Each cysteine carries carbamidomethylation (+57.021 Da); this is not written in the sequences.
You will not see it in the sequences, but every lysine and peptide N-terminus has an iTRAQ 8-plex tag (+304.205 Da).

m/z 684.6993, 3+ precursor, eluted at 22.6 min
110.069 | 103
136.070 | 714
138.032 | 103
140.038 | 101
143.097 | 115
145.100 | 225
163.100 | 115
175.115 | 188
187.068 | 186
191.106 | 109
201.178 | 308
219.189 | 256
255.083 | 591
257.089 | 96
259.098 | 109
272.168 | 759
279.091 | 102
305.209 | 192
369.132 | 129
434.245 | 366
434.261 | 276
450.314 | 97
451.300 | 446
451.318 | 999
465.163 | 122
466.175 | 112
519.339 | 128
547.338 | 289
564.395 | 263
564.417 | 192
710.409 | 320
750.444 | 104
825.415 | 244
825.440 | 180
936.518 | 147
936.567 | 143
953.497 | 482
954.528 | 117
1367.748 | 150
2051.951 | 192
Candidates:
  ELYDQYGEDALK	0.50
  EIYDQYGEDALK	0.50
Leucine and isoleucine cannot be told apart here.
Observed mass: 2051.076 Da
Labelled peaks (top candidate):
110.069 | 103 (none)
136.070 | 714 (none)
138.032 | 103 (none)
140.038 | 101 (none)
143.097 | 115 (none)
145.100 | 225 (none)
163.100 | 115 (none)
175.115 | 188 (none)
187.068 | 186 (none)
191.106 | 109 (none)
201.178 | 308 (none)
219.189 | 256 (none)
255.083 | 591 (none)
257.089 | 96 (none)
259.098 | 109 (none)
272.168 | 759 (none)
279.091 | 102 (none)
305.209 | 192 (none)
369.132 | 129 (none)
434.245 | 366 (none)
434.261 | 276 (b1)
450.314 | 97 (none)
451.300 | 446 (none)
451.318 | 999 (y1)
465.163 | 122 (internal YGED)
466.175 | 112 (none)
519.339 | 128 (a2)
547.338 | 289 (b2)
564.395 | 263 (y2)
564.417 | 192 (none)
710.409 | 320 (b3)
750.444 | 104 (none)
825.415 | 244 (none)
825.440 | 180 (b4)
936.518 | 147 (y6)
936.567 | 143 (none)
953.497 | 482 (b5)
954.528 | 117 (none)
1367.748 | 150 (none)
2051.951 | 192 (none)

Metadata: The analysed material came from Arachis hypogaea. Sample details: run type: fraction series; material: shell; extract: high-pH reversed-phase peptide fraction; itraq channels: mixed treatment conditions. The sample was digested using trypsin. The instrument used was TripleTOF 5600.